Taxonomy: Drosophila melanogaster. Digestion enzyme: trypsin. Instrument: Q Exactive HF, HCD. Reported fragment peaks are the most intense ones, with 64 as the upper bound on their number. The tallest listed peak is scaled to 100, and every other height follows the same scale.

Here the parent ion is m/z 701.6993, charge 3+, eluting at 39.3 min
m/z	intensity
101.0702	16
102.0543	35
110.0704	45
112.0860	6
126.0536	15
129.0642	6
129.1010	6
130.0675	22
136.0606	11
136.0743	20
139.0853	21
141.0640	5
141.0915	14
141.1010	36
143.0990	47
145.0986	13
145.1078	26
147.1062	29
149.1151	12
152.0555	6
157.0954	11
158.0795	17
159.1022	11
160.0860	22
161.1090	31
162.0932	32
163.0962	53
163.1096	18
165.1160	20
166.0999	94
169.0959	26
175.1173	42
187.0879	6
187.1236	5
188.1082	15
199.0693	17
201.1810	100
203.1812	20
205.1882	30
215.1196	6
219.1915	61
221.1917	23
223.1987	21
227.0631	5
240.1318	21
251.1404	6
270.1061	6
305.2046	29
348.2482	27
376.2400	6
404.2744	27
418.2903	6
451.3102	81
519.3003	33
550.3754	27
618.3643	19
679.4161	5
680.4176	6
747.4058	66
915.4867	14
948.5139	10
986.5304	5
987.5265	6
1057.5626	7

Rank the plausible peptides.
(itraq8)-VDVEPAAAAS(ph)EEVK(itraq8)
Confidence in the match: confident, 99%
Alternative assignments: none

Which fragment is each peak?
102.0543 = Imm-E, 305.2046 = tag ion, 404.2744 = b1, 451.3102 = y1, 519.3003 = b2, 550.3754 = y2, 618.3643 = b3, 679.4161 = y3, 747.4058 = b4, 915.4867 = b6, 948.5139 = y6-H3PO4, 986.5304 = b7, 987.5265 = b7 13C, 1057.5626 = b8

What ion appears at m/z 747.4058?
mz=747.4058; ion=b4; description=the first 4 residues (VDVE), charge 1+